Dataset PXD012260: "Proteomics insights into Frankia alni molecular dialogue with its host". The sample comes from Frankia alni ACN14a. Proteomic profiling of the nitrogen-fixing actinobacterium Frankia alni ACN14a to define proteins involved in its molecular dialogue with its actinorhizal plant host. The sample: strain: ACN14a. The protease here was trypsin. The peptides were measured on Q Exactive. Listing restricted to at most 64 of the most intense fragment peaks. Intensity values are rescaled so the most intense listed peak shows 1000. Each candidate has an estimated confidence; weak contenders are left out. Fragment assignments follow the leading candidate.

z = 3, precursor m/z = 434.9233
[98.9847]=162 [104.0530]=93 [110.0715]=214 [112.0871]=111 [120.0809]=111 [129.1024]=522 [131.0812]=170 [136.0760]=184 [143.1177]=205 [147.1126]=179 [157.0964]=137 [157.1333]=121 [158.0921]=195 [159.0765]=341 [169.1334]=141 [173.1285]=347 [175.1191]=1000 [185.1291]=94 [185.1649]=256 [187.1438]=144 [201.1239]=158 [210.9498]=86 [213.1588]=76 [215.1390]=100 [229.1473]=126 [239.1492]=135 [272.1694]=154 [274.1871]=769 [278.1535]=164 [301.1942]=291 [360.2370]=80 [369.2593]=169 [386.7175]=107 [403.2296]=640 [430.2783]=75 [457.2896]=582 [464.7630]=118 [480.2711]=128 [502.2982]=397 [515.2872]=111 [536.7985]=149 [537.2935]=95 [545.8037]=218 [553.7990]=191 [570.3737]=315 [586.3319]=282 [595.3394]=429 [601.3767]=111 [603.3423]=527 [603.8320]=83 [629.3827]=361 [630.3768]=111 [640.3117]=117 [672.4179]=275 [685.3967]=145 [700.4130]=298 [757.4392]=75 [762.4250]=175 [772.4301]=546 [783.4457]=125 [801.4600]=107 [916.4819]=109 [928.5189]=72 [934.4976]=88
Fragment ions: [(175.12, "y1 +R"), (274.19, "y2 +V"), (403.23, "y3 +E"), (502.30, "y4 +V"), (603.34, "y5 +T"), (934.50, "y8 +PYA"), (545.80, "y9^2 +R"), (595.34, "y10^2 +V"), (213.16, "b2 +IV"), (369.26, "b3 +R"), (629.38, "b5 +PY"), (700.41, "b6 +A"), (801.46, "b7 +T"), (515.29, "b9^2 +VE"), (158.09, "y1-17"), (916.48, "y8-18"), (536.80, "y9-18^2"), (537.29, "y9-17^2"), (586.33, "y10-18^2"), (783.45, "b7-18"), (185.16, "a2"), (601.38, "a5"), (672.42, "a6"), (173.13, "internal TV-28"), (201.12, "internal TV"), (112.09, "imm. R-17"), (136.08, "imm. Y")]
What it could be: {"IVRPYATVEVR": "high"}
PTMs: none | Molecular formula: C59H99N17O16 | Theoretical neutral mass: 1301.7456 Da | Explained intensity: 53% | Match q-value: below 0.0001 | Measured neutral mass: 1301.748 Da
Probably co-isolated: TGITGVSDLPGKR, 3+, precursor 434.25. Ions: b2 159.08, y3 360.24, y4 457.29, y5 570.37, y6 685.40, y7 772.43, y9 928.52